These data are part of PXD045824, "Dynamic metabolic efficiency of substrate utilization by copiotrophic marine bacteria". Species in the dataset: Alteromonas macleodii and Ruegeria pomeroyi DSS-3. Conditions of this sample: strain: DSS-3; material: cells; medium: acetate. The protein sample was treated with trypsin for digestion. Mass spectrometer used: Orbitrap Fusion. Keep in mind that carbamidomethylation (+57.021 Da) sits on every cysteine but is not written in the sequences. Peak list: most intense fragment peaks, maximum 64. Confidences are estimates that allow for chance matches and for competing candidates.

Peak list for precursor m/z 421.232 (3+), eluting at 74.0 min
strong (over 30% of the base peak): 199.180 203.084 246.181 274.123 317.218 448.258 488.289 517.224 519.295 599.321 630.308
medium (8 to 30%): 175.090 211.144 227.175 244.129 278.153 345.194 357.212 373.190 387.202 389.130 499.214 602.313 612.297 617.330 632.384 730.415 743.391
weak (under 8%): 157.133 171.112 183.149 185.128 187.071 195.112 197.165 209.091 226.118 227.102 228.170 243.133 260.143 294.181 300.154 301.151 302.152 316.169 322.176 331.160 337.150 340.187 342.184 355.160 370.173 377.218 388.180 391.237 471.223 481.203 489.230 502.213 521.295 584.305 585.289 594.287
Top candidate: KDSGELIAMAVK [confident]
Chemical formula: C54H96N14O18S
Bonds covered: 9 of 11
Source protein: Co-chaperonin GroES (groES, Q5LV16)
Species: Ruegeria pomeroyi
Peak identities: 157.133 [IA-CO internal], 171.112 [AV internal], 175.090 [AM-CO internal], 185.128 [IA internal], 187.071 [GE internal], 199.180 [LI-CO internal], 203.084 [AM internal], 226.118 [b2-H2O], 227.102 [b2-NH3], 227.175 [LI internal], 228.170 [y2-H2O], 243.133 [EL internal], 244.129 [b2], 246.181 [y2], 274.123 [AMA internal], 300.154 [GEL internal], 302.152 [MAV internal], 316.169 [IAM internal], 317.218 [y3], 331.160 [b3], 370.173 [b4-H2O], 373.190 [AMAV internal], 387.202 [IAMA internal], 388.180 [b4], 389.130 [DSGE internal], 448.258 [y4], 489.230 [a5], 499.214 [b5-H2O], 517.224 [b5], 519.295 [y5], 602.313 [a6], 612.297 [b6-H2O], 630.308 [b6], 632.384 [y6], 743.391 [b7]